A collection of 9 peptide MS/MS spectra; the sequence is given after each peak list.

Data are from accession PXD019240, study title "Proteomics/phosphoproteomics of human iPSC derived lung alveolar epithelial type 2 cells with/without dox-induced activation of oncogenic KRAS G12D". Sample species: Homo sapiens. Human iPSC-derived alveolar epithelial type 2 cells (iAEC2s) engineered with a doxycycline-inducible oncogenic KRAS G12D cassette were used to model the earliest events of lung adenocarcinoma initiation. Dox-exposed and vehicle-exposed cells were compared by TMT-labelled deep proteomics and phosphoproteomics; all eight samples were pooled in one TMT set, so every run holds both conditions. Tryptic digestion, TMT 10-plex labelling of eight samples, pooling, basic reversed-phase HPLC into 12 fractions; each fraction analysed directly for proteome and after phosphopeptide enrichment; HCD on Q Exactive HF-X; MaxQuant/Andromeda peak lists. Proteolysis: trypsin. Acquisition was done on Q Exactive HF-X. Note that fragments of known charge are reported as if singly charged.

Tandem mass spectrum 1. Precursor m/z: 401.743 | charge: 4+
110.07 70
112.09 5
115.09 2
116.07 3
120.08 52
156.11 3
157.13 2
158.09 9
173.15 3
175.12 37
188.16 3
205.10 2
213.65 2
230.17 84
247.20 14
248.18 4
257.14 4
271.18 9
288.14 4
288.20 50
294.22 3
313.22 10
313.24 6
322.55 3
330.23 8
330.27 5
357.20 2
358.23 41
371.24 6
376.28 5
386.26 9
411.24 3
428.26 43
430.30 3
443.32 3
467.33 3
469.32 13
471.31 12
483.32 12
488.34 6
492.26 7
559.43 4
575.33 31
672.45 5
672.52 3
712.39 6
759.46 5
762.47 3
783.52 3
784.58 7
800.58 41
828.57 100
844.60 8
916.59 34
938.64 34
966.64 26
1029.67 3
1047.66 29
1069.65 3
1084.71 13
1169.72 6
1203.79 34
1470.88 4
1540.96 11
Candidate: [TMT6plex]-QIK[TMT6plex]HFGM[Oxidation]LR
P(correct): 0.99
Molecular formula: C67[13C]8H124N18[15N]2O16S; Monoisotopic mass: 1602.9434 Da; Bond coverage: 8 of 8; Protein: Hsp90 co-chaperone Cdc37 (CDC37, Q16543); Protein positions: 158-166
Fragment matches: imm H 110.07, imm R-NH3 112.09, imm F 120.08, y1-NH3 158.09, y1 175.12, internal-FG 205.10, intact tag 230.17, y2-NH3 271.18, y2 288.20, b4 3+ 322.55, a1 330.23, b1 358.23, y3-CH4SO 371.24, y4-CH4SO 428.26, a2 443.32, b2 471.31, b4 2+ 483.32, y4 492.26, y5-CH4SO 575.33, y6-CH4SO 712.39, a3 800.58, b3 828.57, y7-CH4SO 1069.65, b6 1169.72

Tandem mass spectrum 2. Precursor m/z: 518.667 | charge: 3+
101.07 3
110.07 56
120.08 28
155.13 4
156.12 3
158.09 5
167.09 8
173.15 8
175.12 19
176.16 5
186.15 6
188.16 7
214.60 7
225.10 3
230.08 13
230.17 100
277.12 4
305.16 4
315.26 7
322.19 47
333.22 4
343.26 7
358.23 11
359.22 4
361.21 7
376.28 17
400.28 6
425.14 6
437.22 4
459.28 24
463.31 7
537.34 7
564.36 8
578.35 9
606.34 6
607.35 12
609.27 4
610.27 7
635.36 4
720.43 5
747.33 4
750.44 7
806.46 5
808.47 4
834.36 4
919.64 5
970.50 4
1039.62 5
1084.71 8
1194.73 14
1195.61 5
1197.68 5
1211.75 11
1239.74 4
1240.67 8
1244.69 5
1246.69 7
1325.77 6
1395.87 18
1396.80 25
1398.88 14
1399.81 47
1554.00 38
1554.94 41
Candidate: [TMT6plex]-LYESVK[TMT6plex]K[TMT6plex]
P(correct): 0.85
Molecular formula: C64[13C]12H127N12[15N]3O18; Monoisotopic mass: 1552.9797 Da; Bond coverage: 3 of 6; Protein: Proliferation marker protein Ki-67 (MKI67, P46013); Protein positions: 240-246
Fragment matches: intact tag 230.17, a1 315.26, b1 343.26, y1 376.28, b3 635.36, y4 919.64, y6 1211.75, precursor 1554.00

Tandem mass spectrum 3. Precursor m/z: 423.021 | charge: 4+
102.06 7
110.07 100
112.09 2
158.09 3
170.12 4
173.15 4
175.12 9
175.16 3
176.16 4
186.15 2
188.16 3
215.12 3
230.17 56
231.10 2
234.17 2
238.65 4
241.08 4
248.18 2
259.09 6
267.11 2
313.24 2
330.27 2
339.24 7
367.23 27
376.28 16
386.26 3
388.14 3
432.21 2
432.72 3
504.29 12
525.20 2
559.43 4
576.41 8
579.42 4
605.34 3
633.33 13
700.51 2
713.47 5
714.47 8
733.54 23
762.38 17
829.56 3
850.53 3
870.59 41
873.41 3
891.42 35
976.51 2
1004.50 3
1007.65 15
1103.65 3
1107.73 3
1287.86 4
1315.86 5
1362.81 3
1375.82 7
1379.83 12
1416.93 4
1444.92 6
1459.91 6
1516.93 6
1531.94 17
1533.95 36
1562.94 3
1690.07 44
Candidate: [TMT6plex]-K[TMT6plex]LEEK[TMT6plex]QAR
P(correct): 0.90
Molecular formula: C66[13C]12H136N17[15N]3O20; Monoisotopic mass: 1688.0553 Da; Bond coverage: 4 of 7; Protein: DDRGK domain-containing protein 1 (DDRGK1, Q96HY6); Protein positions: 124-131
Fragment matches: imm E 102.06, imm R-NH3 112.09, y1-NH3 158.09, y1 175.12, intact tag 230.17, a1 559.43, b2 700.51, b6-H2O 2+ 713.47, b3 829.56, a5 1287.86, b5 1315.86

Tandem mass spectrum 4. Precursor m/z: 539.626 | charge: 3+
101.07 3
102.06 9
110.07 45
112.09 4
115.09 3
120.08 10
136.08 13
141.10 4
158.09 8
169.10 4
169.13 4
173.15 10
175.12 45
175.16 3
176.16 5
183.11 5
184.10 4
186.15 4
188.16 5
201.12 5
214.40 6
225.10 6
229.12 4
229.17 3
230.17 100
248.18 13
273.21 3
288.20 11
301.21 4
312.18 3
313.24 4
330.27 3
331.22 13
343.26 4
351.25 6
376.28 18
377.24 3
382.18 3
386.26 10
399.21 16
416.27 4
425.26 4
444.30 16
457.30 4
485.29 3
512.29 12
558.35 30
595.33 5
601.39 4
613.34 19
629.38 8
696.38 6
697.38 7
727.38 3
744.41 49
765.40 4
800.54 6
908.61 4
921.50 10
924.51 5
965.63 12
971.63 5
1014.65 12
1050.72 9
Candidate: [TMT6plex]-TLNADLM[Oxidation]TLSHR
P(correct): 0.99
Molecular formula: C65[13C]4H118N19[15N]O22S; Monoisotopic mass: 1615.8555 Da; Bond coverage: 10 of 11; Protein: Laminin subunit alpha-1 (LAMA1, P25391); Protein positions: 233-244
Fragment matches: imm H 110.07, imm R-NH3 112.09, y1-NH3 158.09, y1 175.12, internal-LS-H2O 183.11, internal-LS 201.12, internal-SH 225.10, internal-DL 229.12, intact tag 230.17, y2 312.18, b1 331.22, y3-NH3 382.18, y3 399.21, b2 444.30, y4 512.29, b3 558.35, y5-H2O 595.33, a4 601.39, y5 613.34, b4 629.38, y6-CH4SO 696.38, b5-NH3 727.38, b5 744.41

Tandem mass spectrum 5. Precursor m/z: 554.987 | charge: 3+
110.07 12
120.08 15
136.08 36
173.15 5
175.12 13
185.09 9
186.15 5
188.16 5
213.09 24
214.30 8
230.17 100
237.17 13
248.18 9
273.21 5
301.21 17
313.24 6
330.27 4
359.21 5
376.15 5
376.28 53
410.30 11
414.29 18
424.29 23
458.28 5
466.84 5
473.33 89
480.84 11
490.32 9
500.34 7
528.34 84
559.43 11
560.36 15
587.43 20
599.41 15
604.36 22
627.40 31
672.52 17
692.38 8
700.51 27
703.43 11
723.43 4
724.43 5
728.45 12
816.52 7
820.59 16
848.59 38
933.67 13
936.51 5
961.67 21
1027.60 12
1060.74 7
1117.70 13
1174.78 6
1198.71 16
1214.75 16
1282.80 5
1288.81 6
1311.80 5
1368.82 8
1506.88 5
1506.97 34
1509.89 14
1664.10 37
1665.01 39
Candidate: [TMT6plex]-ALNVTPDYSPK[TMT6plex]
P(correct): 0.99
Molecular formula: C70[13C]8H125N15[15N]2O22; Monoisotopic mass: 1661.9394 Da; Bond coverage: 9 of 10; Protein: Tetratricopeptide repeat protein 5 (TTC5, Q8N0Z6); Protein positions: 77-87
Fragment matches: imm Y 136.08, intact tag 230.17, y2 2+ 237.17, a1 273.21, b1 301.21, internal-PDY 376.15, y1 376.28, b2 414.29, y2 473.33, a3 500.34, b3 528.34, y3 560.36, a4 599.41, b4 627.40, y4 723.43, b5 728.45

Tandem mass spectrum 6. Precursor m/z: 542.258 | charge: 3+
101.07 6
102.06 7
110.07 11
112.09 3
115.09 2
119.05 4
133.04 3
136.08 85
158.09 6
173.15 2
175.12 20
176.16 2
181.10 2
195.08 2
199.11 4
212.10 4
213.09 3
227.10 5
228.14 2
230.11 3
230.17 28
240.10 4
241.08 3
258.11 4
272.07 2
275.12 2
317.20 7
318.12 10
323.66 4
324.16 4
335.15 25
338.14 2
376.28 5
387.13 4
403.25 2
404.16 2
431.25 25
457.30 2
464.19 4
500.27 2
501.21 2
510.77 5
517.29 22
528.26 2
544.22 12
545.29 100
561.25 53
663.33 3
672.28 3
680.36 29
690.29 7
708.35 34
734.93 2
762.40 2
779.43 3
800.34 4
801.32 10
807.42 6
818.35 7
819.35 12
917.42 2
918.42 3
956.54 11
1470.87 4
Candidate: [TMT6plex]-SNNYVQEPEC[Carbamidomethyl]R
P(correct): 0.99
Molecular formula: C64[13C]4H106N19[15N]O24S; Monoisotopic mass: 1623.7514 Da; Bond coverage: 10 of 10; Protein: Transcription termination factor 4, mitochondrial (MTERF4, Q7Z6M4); Protein positions: 60-70
Fragment matches: imm Q 101.07, imm E 102.06, imm R-NH3 112.09, imm C(cam) 133.04, imm Y 136.08, y1-NH3 158.09, y1 175.12, internal-EP-CO 199.11, internal-EP 227.10, internal-VQ 228.14, internal-QE-CO 230.11, intact tag 230.17, internal-QE-H2O 240.10, internal-QE 258.11, b1 317.20, y2-NH3 318.12, y2 335.15, internal-PEC[Carbamidomethyl] 387.13, a2 403.25, b2 431.25, y3 464.19, a3 517.29, b3-NH3 528.26, y4-NH3 544.22, b3 545.29, y4 561.25, y5-H2O 672.28, a4 680.36, y5 690.29, b4 708.35, a5 779.43, y6-H2O 800.34, y6-NH3 801.32, b5 807.42, y6 818.35, y7 917.42

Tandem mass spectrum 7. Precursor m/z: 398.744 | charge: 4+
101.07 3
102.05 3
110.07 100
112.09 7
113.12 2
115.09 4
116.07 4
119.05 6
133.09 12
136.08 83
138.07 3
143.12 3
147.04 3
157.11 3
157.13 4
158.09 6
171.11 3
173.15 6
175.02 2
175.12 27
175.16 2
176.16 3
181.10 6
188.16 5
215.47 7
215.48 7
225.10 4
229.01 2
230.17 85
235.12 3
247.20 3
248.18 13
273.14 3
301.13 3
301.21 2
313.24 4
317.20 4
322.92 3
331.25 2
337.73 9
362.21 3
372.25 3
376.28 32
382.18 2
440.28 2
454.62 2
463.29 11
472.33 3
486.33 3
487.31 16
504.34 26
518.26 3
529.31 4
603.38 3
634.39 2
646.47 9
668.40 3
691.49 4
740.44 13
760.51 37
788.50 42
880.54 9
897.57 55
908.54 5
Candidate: [TMT6plex]-SK[TMT6plex]NHYQK[TMT6plex]
P(correct): 0.99
Molecular formula: C63[13C]12H121N16[15N]3O18; Monoisotopic mass: 1590.9451 Da; Bond coverage: 6 of 6
Fragment matches: imm Q 101.07, imm H 110.07, imm Y 136.08, intact tag 230.17, internal-HY-CO 273.14, internal-HY 301.13, b1 317.20, b2 2+ 337.73, y1 376.28, b4 2+ 463.29, y2-H2O 486.33, y2-NH3 487.31, y2 504.34, a2 646.47, a3 760.51, b3 788.50, b4-NH3 908.54

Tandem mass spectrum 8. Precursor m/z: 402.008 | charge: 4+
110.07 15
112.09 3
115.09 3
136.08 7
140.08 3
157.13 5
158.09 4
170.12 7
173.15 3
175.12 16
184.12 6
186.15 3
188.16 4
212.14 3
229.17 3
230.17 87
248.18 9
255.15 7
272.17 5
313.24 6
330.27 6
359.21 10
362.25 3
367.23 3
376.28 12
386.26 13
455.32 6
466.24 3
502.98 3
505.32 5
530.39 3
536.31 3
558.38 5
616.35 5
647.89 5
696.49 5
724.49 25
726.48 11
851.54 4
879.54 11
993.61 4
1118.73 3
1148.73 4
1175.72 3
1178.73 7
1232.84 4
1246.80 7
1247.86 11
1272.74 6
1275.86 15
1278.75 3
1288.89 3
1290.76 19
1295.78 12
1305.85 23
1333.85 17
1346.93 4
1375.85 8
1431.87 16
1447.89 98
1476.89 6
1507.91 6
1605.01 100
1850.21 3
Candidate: [TMT6plex]-EYK[TMT6plex]PK[TMT6plex]PR
P(correct): 0.90
Molecular formula: C66[13C]12H128N15[15N]3O17; Monoisotopic mass: 1604.0018 Da; Bond coverage: 4 of 6; Protein: Endophilin-A2 (SH3GL1, Q99961); Protein positions: 254-260
Fragment matches: imm R-NH3 112.09, imm Y 136.08, y1-NH3 158.09, y1 175.12, intact tag 230.17, y2-NH3 255.15, y2 272.17, b1 359.21, y4 726.48, a3 851.54, b3 879.54, y6 1246.80, a5 1305.85, b5 1333.85, precursor 1605.01

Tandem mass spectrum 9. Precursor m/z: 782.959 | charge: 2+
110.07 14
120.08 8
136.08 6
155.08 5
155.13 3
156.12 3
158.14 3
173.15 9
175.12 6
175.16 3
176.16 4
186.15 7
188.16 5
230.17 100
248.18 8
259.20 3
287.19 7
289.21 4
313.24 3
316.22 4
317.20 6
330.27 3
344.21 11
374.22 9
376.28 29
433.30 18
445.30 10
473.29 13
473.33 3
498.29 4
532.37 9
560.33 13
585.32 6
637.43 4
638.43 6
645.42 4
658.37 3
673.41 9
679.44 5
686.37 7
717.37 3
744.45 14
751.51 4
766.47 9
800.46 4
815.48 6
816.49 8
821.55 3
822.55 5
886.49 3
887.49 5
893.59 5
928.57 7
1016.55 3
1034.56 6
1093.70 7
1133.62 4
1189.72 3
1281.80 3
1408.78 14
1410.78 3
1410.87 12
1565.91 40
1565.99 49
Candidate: [TMT6plex]-GGPGSTLSFVGK[TMT6plex]
P(correct): 0.99
Molecular formula: C65[13C]8H119N15[15N]2O20; Monoisotopic mass: 1563.9026 Da; Bond coverage: 10 of 11; Protein: Telomerase RNA component interacting RNase (TRIR, Q9BQ61); Protein positions: 107-118
Fragment matches: imm F 120.08, intact tag 230.17, a1 259.20, b1 287.19, a2 316.22, b2 344.21, y1 376.28, y2 433.30, b4 498.29, y3 532.37, b5 585.32, a6 658.37, y4 679.44, b6 686.37, y5 766.47, b8 886.49